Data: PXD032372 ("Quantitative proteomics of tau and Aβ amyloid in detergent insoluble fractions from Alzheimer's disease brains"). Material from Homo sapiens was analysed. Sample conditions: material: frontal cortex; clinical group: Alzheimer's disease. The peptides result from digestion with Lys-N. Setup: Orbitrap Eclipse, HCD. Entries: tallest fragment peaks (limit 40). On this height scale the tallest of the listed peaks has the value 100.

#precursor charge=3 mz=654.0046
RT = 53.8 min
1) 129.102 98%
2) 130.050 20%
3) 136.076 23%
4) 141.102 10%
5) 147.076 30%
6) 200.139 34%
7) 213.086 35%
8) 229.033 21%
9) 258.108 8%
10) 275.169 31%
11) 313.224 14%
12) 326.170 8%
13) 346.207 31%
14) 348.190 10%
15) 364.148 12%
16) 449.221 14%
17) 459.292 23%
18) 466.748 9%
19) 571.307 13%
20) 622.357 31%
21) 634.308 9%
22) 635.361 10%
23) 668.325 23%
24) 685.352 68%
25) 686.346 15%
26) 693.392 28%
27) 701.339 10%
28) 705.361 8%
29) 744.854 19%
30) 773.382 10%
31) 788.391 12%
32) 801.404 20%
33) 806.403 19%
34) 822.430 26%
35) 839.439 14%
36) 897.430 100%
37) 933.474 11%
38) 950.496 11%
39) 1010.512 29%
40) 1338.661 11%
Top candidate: KLAEENPDLQEAYIAKQ [0.99]
Elemental formula: C86H138N22O30
Calculated monoisotopic mass: 1958.9949 Da
Explained intensity: 73%
Cleavages seen: 12 of 16
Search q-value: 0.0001
Source protein: Ganglioside-induced differentiation-associated protein 1 (GDAP1, Q8TB36)
Position in protein: 173-189
Taxon: Homo sapiens
Measured neutral mass: 1958.992 Da
Residues whose order the peaks leave open: K1-A3, P7-D8
Labelled peaks: 130.050 y1-NH3+; 136.076 imm. Y; 147.076 y1+; 200.139 AK internal; 213.086 PD internal; 258.108 QE internal; 275.169 y2+; 313.224 b3+; 326.170 PDL internal; 346.207 y3+; 348.190 AYI internal; 364.148 EAY internal; 449.221 b8++; 459.292 y4+; 466.748 y8-H2O++; 571.307 b5+; 622.357 y5+; 634.308 b11++; 668.325 b6-NH3+; 685.352 b6+; 686.346 y12-H2O++; 693.392 y6+; 822.430 y7+; 897.430 b8+; 933.474 y8-NH3+; 950.496 y8+; 1010.512 b9+; 1338.661 b12+